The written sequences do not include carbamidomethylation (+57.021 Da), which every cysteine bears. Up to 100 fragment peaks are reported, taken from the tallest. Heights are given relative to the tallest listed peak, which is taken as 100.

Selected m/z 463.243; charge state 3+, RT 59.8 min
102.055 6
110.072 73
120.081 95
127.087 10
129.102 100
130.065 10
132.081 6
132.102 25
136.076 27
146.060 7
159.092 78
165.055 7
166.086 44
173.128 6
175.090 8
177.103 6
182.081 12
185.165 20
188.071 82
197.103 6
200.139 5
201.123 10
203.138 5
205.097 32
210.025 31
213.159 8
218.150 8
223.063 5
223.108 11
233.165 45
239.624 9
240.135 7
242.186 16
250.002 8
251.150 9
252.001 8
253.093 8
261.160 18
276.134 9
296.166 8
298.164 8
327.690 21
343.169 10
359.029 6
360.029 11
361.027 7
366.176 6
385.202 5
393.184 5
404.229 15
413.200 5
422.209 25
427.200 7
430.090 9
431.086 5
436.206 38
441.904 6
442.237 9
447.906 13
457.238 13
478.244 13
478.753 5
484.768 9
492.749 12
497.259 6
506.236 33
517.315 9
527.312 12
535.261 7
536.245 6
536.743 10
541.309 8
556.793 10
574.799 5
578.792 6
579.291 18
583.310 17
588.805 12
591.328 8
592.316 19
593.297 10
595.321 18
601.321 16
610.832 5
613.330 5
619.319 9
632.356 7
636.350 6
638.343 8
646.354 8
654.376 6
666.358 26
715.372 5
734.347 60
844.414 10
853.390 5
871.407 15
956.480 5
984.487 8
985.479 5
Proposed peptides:
#1 GREYIDHLKAW (confidence 0.99)
PTMs: none
Elemental formula: C64H94N18O17
Share of listed intensity explained: 38%
Protein's organism: Homo sapiens
Precursor neutral mass: 1386.707 Da
Interpreted peaks: Imm-W (159.092); Imm-H (110.072); b6+ (734.347); b7++ (436.206); b4+ (506.236); y1+ (205.097); Imm-Y (136.076); y5++ (327.690); b10++ (592.316); y9-NH3++ (579.291); b10-H2O++ (583.310); y3+ (404.229); b7+ (871.407); a4+ (478.244); p-H2O+++ (457.238); b8++ (492.749); b9++ (556.793); b3+ (343.169); y4+ (517.315); y2+ (276.134); b5+ (619.319); b8+ (984.487); a5+ (591.328); b7-H2O++ (427.200); y5+ (654.376); b2-NH3+ (197.103); y9-H2O++ (578.792); Imm-E (102.055); int IDH (366.176); b7-H2O+ (853.390); y6++ (385.202)

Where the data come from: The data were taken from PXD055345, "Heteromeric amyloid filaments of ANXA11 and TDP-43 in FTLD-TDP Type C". Material from Homo sapiens was analysed. The sample: material: prefrontal cortex, sarkosyl-insoluble filament extract; clinical group: FTLD-TDP type C; extract: sarkosyl-insoluble, chymotrypsin digest; fraction: 4. The digesting enzyme was chymotrypsin. The fragmentation method was HCD, and the measurements were made on Q Exactive Plus.